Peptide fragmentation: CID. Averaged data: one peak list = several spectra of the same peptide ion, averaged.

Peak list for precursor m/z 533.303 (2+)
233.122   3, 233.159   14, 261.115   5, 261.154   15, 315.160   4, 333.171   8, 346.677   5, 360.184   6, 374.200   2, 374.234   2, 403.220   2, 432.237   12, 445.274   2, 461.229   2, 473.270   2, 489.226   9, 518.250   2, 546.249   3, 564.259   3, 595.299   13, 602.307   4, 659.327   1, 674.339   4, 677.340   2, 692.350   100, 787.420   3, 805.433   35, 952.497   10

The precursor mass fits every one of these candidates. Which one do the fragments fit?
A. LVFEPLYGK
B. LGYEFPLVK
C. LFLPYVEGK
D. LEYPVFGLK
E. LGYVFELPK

Pick C, LFLPYVEGK.

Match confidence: 99%
Assignments:
233.122  internal PY-CO
233.159  a2
261.115  internal PY
261.154  b2
315.160  y3-H2O
333.171  y3
346.677  y6^2
360.184  internal PYV
374.200  internal LPY
374.234  b3
403.220  y7^2
432.237  y4
473.270  internal LPYV
489.226  internal PYVE
546.249  internal PYVEG
595.299  y5
674.339  y6-H2O
692.350  y6
787.420  y7-H2O
805.433  y7
952.497  y8